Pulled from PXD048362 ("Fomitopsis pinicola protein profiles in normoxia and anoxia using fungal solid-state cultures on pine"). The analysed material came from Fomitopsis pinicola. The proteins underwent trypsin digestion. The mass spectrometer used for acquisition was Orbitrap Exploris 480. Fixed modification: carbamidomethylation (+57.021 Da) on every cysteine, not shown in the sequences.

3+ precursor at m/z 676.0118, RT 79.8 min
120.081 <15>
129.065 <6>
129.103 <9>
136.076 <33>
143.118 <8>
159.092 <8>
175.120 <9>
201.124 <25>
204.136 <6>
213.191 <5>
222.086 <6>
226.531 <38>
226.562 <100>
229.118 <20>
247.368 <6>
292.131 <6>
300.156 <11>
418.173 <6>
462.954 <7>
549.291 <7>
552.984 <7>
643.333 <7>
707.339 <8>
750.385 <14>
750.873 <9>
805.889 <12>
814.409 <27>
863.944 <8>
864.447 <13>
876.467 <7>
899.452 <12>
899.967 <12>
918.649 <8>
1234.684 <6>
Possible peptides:
1. DIAVQCLEAVLPRPECR - 90%
Modified residues: only the fixed ones
Molecular formula: C85H144N26O27S2
Explained intensity: 33%
Peak labels:
| m/z | ion |
|---|---|
| 175.120 | y1 |
| 201.124 | a2 |
| 229.118 | b2 |
| 300.156 | b3 |
| 549.291 | y9++ |
| 750.385 | y12++ |
| 805.889 | y13-NH3++ |
| 814.409 | y6 |
| 863.944 | y14++ |
| 864.447 | y14++ 13C |
| 899.452 | y15++ |